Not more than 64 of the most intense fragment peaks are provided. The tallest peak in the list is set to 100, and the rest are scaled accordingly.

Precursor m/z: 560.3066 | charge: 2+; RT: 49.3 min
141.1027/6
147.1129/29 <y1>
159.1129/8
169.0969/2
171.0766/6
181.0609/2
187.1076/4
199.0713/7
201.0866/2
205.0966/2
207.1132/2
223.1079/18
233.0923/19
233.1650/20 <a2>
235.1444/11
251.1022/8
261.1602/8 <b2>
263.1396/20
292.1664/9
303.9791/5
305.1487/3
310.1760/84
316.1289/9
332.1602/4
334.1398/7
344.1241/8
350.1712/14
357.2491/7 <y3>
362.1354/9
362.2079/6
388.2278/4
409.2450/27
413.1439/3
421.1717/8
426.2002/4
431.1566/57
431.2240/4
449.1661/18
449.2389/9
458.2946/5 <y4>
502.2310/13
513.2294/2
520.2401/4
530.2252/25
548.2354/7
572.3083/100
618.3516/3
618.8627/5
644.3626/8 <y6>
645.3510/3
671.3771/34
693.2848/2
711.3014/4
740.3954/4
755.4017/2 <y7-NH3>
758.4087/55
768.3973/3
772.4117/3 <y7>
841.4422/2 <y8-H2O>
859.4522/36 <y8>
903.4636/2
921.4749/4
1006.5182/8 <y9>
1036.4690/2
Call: IFSQADTPLK
Confidence: almost certain, 99%
Other contenders: none in contention
Formula: C51H82N12O16
Mass error: +1.3 ppm
Matched intensity: 16%
Backbone bonds with an ion: 7 of 9
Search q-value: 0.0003
Source protein: Long-chain-fatty-acid--CoA ligase (ACSL6, A0A3Q1NEA4)
Protein's organism: Bos taurus
Neutral mass: 1118.599 Da
Residues whose order the peaks leave open: A5-D6, P8-L9

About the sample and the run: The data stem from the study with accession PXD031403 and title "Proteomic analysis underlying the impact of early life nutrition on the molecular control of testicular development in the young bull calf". Sample: Bos taurus. Sample details: material: testes parenchyma. Proteolysis: trypsin. The measurements used Q Exactive as the mass spectrometer and HCD for fragmentation.